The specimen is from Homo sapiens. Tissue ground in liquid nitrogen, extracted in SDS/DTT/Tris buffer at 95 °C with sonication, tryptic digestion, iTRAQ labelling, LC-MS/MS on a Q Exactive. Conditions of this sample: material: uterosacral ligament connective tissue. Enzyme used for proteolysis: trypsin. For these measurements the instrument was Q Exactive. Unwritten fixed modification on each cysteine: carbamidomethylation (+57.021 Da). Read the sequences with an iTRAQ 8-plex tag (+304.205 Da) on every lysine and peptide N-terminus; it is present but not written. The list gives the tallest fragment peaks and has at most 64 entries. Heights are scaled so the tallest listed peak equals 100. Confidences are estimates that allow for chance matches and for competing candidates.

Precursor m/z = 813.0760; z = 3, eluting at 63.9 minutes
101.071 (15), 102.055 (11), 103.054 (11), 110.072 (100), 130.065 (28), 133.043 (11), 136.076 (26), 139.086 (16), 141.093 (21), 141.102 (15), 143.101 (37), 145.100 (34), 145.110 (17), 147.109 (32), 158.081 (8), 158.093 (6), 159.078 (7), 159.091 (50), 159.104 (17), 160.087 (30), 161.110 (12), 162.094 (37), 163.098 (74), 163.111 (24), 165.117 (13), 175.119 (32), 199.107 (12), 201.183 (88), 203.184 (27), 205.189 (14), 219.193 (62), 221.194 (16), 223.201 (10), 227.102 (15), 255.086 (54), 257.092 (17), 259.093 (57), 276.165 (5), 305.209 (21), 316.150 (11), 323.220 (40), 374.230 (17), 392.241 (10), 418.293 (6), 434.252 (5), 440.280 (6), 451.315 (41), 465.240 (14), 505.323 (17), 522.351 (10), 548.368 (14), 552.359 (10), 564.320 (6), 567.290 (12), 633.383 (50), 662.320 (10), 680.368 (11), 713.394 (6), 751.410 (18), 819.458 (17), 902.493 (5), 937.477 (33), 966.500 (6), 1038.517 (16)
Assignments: y1 at 175.119, y2 at 276.165, y4 at 567.290, y5 at 680.368, y6 at 751.410, y8 at 937.477, y9 at 1038.517, b1 at 392.241, b2 at 505.323, b3 at 633.383, b4 at 819.458, b5 at 966.500, y1-NH3 at 158.093, imm. Q at 101.071, imm. E at 102.055, imm. Y at 136.076, imm. W at 159.091, tag ion at 305.209
Suggested sequence: SLQWM[Oxidation]AGGTFTGEALQYTR
Reliability: high
Could also be: -
Elemental formula: C101[13C]7H165N28[15N]O33S
Monoisotopic mass: 2436.2050 Da
Precursor mass error: +0.5 ppm
Share of listed intensity explained: 24%
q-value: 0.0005
Species: Homo sapiens
Neutral mass: 2436.206 Da
Stretches of unproven order: A6-F10, G12-E13, Q16-Y17